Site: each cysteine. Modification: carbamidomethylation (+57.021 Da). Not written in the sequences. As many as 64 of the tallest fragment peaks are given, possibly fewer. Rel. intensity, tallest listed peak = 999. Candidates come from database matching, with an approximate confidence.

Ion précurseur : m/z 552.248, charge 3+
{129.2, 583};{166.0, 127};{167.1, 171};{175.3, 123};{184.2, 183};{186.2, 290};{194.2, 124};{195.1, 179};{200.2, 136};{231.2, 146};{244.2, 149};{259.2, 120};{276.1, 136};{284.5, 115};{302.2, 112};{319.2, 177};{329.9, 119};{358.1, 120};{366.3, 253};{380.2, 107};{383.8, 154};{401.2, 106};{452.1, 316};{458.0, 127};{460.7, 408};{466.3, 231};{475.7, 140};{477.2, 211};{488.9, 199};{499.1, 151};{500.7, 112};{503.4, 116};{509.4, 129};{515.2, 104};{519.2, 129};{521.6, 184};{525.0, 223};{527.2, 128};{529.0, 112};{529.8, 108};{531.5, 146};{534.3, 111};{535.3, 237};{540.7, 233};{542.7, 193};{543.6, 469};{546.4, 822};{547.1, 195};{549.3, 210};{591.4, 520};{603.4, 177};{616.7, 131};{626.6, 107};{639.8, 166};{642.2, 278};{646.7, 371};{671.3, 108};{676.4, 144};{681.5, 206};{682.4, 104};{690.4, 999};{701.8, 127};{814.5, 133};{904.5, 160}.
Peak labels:
  175.3 y1
  276.1 b2
  319.2 y3
  452.1 y8 2+
  460.7 y12 3+
  466.3 y4
  546.4 prec-H2O 3+
  591.4 y10 2+
  603.4 y5
  690.4 y12 2+
Ranking:
1. QM[+15.9949]PTYDGDKHFGSR, 99%
Mods: oxidation on M2 | Share of listed intensity explained: 30% | Precursor neutral mass: 1653.722 Da | Order taken from the database: Q1-M2, P3-T4, Y5-D6, G7-K9, G12-S13

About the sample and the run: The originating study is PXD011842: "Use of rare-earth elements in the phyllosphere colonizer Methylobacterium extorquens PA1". Organism of origin: Methylorubrum extorquens PA1. The sample was digested using trypsin. Spectra were acquired by HCD fragmentation; the instrument was Orbitrap Fusion. Fragment m/z values are accurate only to about 0.5.